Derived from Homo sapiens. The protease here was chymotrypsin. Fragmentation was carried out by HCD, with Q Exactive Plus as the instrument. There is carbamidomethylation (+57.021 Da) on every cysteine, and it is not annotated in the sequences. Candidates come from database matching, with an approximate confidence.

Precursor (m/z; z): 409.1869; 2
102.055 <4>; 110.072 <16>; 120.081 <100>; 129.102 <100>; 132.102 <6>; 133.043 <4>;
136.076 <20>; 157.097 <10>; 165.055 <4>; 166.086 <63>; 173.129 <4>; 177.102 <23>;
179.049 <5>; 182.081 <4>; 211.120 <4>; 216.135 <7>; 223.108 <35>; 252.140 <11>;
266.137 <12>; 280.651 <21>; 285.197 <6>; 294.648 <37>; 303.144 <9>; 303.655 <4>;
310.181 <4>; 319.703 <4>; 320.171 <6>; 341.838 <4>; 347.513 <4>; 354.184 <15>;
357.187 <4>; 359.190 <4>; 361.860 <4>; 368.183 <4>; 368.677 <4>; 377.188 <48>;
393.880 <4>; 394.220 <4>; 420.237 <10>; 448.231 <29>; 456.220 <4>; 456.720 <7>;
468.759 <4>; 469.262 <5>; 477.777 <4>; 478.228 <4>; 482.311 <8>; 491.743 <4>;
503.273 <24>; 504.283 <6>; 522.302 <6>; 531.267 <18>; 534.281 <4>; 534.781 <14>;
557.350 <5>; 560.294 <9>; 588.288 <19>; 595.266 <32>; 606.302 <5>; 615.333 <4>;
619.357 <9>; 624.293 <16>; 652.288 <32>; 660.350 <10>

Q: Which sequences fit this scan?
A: YRGAM[+15.9949]GF (near certain, 99%)

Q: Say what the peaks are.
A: 120.081 immonium F | 166.086 y1 | 377.188 prec-CH4SO++ | 223.108 y2 | 595.266 b5 | 652.288 b6 | 448.231 b4 | 136.076 immonium Y | 588.288 b6-CH4SO | 531.267 b5-CH4SO | 624.293 a6 | 420.237 a4 | 303.144 b2-NH3 | 320.171 b2

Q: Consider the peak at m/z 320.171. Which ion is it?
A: That's b2 at m/z 320.171, in other words the first 2 residues (YR), charge 1+.